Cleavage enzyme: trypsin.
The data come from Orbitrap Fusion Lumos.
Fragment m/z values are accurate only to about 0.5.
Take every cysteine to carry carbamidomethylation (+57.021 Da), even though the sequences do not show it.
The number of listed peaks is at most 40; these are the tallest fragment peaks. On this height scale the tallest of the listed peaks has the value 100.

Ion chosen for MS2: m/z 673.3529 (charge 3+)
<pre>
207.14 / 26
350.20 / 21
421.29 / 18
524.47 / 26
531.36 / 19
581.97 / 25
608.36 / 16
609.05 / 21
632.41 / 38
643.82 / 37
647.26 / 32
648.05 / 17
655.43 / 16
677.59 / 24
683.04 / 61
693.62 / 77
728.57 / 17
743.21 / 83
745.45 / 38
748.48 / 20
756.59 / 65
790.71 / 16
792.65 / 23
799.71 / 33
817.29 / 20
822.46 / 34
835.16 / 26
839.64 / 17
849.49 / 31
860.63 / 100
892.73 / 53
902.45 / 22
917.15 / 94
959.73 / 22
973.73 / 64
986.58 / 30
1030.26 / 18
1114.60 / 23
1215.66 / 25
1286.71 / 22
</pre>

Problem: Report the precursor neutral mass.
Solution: The m/z less the proton mass (1.00728), all multiplied by 3, is 2017.037 Da.

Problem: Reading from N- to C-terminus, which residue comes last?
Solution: R (arginine).

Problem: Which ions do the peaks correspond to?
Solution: a2 (207.14); b3 (350.20); b4 (421.29); y13++ (608.36); y14++ (643.82); y7 (677.59); y15++ (693.62); y16++ (743.21); y8 (748.48); y17-H2O++ (790.71); y17++ (799.71); y18++ (835.16); y9 (849.49); y19++ (892.73); y10 (986.58); y12 (1114.60); y13 (1215.66); y14 (1286.71)

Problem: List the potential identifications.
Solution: SFDALVVATGAHTAGFLGGAR (99%)